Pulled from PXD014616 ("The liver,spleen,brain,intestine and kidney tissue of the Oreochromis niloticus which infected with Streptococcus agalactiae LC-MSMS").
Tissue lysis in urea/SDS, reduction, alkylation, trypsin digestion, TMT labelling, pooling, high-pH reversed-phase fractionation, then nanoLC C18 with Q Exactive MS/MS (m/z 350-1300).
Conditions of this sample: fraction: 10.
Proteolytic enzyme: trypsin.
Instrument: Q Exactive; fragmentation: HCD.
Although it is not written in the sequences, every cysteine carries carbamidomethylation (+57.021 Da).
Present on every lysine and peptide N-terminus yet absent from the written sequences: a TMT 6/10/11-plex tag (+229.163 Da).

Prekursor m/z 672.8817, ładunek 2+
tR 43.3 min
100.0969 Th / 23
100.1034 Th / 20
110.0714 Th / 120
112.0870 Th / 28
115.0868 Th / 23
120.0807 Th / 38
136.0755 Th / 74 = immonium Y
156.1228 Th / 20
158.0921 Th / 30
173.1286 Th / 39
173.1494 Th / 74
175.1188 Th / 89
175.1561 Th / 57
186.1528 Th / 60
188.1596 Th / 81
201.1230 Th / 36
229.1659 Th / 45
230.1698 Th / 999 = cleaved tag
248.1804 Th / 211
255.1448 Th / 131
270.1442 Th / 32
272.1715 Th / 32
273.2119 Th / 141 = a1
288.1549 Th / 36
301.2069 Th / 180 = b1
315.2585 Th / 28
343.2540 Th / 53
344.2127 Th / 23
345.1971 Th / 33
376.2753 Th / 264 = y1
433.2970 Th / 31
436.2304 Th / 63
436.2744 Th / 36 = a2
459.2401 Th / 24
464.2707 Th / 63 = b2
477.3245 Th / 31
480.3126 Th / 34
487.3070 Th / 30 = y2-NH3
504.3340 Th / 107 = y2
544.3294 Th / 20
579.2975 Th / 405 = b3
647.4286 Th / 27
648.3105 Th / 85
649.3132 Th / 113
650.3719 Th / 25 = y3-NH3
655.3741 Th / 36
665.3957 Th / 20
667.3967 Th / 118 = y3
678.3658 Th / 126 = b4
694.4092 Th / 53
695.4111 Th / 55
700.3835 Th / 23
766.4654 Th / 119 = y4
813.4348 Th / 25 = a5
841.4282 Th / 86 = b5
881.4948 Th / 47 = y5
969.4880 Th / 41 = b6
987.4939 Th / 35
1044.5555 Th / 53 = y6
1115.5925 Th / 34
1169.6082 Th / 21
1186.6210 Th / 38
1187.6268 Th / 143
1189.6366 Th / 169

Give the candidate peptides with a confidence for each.
AYDVYQK
Probability correct: 99%
Other possibilities: none

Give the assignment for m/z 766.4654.
Ion y4 is the peak at m/z 766.4654: the last 4 residues (VYQK), charge 1+.

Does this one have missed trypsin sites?
No, none.

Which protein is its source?
Ribonuclease, RNase K a (RNASEK, A0A669CRD0), residues 60 to 66.

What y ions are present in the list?
y1, y2, y3, y4, y5 and y6.